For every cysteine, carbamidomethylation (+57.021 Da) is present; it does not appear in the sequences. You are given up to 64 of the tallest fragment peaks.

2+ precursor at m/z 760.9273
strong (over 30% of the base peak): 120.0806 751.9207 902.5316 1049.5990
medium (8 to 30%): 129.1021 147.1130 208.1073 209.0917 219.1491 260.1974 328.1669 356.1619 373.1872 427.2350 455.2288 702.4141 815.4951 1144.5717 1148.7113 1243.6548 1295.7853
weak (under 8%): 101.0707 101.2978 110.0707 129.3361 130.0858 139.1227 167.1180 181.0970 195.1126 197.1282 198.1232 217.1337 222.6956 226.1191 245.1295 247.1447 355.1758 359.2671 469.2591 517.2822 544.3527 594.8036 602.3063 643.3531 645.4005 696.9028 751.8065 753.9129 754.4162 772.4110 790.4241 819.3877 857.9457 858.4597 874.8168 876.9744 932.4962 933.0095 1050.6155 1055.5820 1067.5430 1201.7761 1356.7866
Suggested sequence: QPFVFSLGTGQVIK, probability 0.99
Modifications: none | Elemental formula: C72H113N17O19 | Precursor mass error: +0.1 ppm | Share of listed intensity explained: 74%
Fragment annotation: 101.0707 (a1); 120.0806 (imm F); 129.1021 (y1-H2O); 130.0858 (y1-NH3); 147.1130 (y1); 198.1232 (a2); 208.1073 (b2-H2O); 209.0917 (b2-NH3); 217.1337 (int PF-CO); 219.1491 (int FV-CO); 226.1191 (b2); 245.1295 (int PF); 247.1447 (int FV); 260.1974 (y2); 355.1758 (b3-H2O); 356.1619 (b3-NH3); 359.2671 (y3); 373.1872 (b3); 455.2288 (b4-NH3); 544.3527 (y5); 602.3063 (b5-NH3); 645.4005 (y6); 696.9028 (y13++); 702.4141 (y7); 751.9207 (parent-H2O++); 815.4951 (y8); 858.4597 (b8-H2O); 902.5316 (y9); 1049.5990 (y10); 1144.5717 (b11-H2O); 1243.6548 (b12-H2O)

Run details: The sample was taken from Homo sapiens. The fragments were produced by HCD.